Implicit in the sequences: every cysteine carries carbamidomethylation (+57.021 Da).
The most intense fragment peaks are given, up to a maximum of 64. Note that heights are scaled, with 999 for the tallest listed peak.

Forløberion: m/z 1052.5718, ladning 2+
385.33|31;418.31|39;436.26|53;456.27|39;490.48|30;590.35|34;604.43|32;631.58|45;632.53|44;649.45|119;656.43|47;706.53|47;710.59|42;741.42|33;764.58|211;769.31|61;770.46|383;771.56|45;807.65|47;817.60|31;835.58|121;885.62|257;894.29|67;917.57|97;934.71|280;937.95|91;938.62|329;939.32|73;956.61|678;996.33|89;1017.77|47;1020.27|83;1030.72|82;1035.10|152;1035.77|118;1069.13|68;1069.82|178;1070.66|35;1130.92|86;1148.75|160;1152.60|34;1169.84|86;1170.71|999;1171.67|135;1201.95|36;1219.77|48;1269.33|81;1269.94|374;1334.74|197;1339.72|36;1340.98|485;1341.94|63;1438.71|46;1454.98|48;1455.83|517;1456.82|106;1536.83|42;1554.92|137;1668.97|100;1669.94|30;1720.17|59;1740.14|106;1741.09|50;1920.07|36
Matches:
1) LDK(+8)ANVDAVTLADNSLATVR(+10), 99%
Modifications: a heavy SILAC label on K3 and a heavy SILAC label on R20; Monoisotopic mass: 2103.1291 Da; Bonds covered: 17 of 19; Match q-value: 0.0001; Protein match: 5-methyltetrahydrofolate-homocysteine methyltransferase (metH, A0A0H3KAS5); Organism: Staphylococcus aureus; Precursor neutral mass: 2103.129 Da
Assigned peaks:
y3 385.33
y4 456.27
y6 656.43
y7 770.46
y8 885.62
y9 956.61
y10 1069.82
y11 1170.71
y12 1269.94
y13 1340.98
y14 1455.83
y15 1554.92
y16 1668.97
y17 1740.14
y18^2 938.62
y19^2 996.33
b4 436.26
b6 649.45
b7 764.58
b8 835.58
b9 934.71
b10 1035.77
b11 1148.75
b12 1219.77
b13 1334.74
b17 1720.17
b19 1920.07
y11-18 1152.60
y14-17 1438.71
y15-18 1536.83
b4-18 418.31
b6-18 631.58
b8-18 817.60
b9-17 917.57
b10-18 1017.77
b11-18 1130.92
b12-18 1201.95
a8 807.65
y7+i 771.56
y10+i 1070.66
y11+i 1171.67
y13+i 1341.94
y14+i 1456.82
y16+i 1669.94
y17+i 1741.09

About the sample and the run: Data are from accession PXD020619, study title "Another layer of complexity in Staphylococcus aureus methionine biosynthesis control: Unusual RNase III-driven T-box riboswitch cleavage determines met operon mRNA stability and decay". The sample comes from Staphylococcus aureus subsp. aureus str. Newman. The sample: strain: Newman; material: cells; medium: chemically defined medium without methionine; treatment: methionine addition after methionine deprivation; dose: 10 mM methionine. Enzymatic digestion was performed using trypsin. Low-resolution MS/MS; allow 0.5 m/z on fragment masses.